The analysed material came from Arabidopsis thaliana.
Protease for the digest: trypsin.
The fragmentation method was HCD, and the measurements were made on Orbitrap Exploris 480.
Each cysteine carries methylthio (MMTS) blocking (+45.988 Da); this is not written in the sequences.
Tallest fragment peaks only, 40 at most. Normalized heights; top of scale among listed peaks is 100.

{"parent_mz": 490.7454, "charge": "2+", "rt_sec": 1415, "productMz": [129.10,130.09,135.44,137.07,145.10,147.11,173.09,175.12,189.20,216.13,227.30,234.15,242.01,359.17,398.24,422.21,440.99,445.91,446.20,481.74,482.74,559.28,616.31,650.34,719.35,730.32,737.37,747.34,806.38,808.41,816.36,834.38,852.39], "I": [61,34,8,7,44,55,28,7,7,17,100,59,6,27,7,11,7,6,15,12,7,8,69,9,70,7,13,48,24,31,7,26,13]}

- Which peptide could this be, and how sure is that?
  RSDSIGMSK
ID confidence: almost certain

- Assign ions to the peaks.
  129.10: y1-H2O, 130.09: y1-NH3, 147.11: y1, 216.13: y2-H2O, 234.15: y2, 359.17: b3, 422.21: y4, 446.20: b4, 481.74: parent-H2O 2+, 559.28: b5, 616.31: b6, 719.35: a7, 730.32: b7-NH3, 747.34: b7, 806.38: a8, 816.36: b8-H2O, 834.38: b8

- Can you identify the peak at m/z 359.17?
  What appears at m/z 359.17 is b3, namely the first 3 residues (RSD), charge 1+.